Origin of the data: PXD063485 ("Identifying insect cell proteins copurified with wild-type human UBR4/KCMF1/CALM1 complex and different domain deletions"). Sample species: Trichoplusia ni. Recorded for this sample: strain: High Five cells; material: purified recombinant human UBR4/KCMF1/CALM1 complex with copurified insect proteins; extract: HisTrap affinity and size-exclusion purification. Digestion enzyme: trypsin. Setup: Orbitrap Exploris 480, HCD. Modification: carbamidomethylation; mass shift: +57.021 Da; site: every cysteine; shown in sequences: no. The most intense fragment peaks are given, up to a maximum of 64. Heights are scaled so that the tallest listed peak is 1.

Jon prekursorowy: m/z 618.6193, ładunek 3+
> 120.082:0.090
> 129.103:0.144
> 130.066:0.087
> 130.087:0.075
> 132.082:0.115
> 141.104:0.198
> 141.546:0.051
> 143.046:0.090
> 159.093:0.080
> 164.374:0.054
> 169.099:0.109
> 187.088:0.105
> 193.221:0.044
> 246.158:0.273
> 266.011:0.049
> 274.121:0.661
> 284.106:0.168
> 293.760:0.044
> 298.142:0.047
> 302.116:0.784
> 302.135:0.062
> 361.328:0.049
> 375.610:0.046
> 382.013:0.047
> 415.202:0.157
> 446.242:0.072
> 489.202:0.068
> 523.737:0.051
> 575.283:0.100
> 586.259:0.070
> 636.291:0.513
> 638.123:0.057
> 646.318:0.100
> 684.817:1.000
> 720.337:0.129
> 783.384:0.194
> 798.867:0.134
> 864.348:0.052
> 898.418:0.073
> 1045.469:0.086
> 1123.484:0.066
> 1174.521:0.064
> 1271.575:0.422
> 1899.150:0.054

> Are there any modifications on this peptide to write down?
The answer is no.

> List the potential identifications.
DWIAPPEFDHAEAEAR (confidence 99%)

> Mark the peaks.
- immonium F, 120.082
- AP-28 internal, 141.104
- immonium W, 159.093
- AP internal, 169.099
- y2, 246.158
- a2, 274.121
- b2-18, 284.106
- b2, 302.116
- b3, 415.202
- y4, 446.242
- PEFD internal, 489.202
- y5, 575.283
- PPEFD internal, 586.259
- y11^2, 636.291
- y6, 646.318
- y12^2, 684.817
- y13^2, 720.337
- y7, 783.384
- y8, 898.418
- y9, 1045.469
- y10, 1174.521
- y11, 1271.575

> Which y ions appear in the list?
y2, y4, y5, y6, y7, y8, y9, y10, y11, y12 and y13.

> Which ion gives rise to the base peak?
Peak at m/z 684.817, assigned y12^2: the last 12 residues (PPEFDHAEAEAR), charge 2+.

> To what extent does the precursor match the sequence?
Theory gives m/z 618.6200; the error is then -1.1 ppm.